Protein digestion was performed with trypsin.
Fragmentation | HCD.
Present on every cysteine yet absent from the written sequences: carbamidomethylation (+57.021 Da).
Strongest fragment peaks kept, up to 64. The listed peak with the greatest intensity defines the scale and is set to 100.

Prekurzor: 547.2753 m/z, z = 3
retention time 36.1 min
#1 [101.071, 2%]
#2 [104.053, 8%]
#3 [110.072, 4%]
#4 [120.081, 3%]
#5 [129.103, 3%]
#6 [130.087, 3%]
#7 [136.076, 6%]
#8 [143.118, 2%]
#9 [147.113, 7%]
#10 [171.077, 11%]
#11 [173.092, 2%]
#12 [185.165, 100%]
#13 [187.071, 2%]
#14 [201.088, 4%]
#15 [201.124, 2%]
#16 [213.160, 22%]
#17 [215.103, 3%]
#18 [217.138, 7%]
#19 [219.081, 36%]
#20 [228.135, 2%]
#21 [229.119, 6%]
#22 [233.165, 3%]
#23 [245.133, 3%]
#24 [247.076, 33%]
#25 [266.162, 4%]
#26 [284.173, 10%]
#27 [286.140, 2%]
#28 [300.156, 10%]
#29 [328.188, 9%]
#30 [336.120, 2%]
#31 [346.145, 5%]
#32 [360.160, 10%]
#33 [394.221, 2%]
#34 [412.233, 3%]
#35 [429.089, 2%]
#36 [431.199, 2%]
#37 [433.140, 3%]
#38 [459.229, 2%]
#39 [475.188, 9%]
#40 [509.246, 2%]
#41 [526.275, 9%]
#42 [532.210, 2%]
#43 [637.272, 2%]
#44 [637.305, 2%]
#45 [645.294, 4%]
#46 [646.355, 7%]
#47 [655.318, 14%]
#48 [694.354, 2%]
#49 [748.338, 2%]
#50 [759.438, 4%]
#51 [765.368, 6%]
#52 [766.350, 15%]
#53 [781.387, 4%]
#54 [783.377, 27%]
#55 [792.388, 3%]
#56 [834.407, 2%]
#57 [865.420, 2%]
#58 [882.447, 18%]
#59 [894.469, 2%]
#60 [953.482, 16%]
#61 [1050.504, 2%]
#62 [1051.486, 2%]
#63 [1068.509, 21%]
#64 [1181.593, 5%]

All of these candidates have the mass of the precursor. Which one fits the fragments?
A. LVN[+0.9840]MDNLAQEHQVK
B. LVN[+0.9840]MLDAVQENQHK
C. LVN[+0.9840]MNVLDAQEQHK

Answer: B, LVN[+0.9840]MLDAVQENQHK. Matched b and y ion counts: 5 for A, 13 for B and 7 for C.

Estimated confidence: 99%
Annotation: 185.165 -> a2, 219.081 -> int N[+0.9840]M-28, 247.076 -> int N[+0.9840]M, 783.377 -> y6, 213.160 -> b2, 1068.509 -> y9, 882.447 -> y7, 953.482 -> y8, 766.350 -> y6-17, 655.318 -> y5, 284.173 -> y2, 300.156 -> int LDA, 360.160 -> int N[+0.9840]ML, 328.188 -> b3, 475.188 -> int N[+0.9840]MLD, 526.275 -> y4, 104.053 -> imm. M, 147.113 -> y1, 217.138 -> int ML-28, 229.119 -> int LD, 765.368 -> y6-18, 346.145 -> int VN[+0.9840]M, 1181.593 -> y10, 110.072 -> imm. H, 266.162 -> y2-18, 245.133 -> int ML, 215.103 -> int VN[+0.9840], 412.233 -> y3, 130.087 -> y1-17, 129.103 -> y1-18, 1051.486 -> y9-17, 459.229 -> b4, 187.071 -> int DA, 509.246 -> y4-17, 101.071 -> imm. Q, 394.221 -> y3-18, 431.199 -> int MLDA, 865.420 -> y7-17, 228.135 -> int VQ, 1050.504 -> y9-18, 201.124 -> int LD-28, 637.305 -> y5-18, 286.140 -> int DAV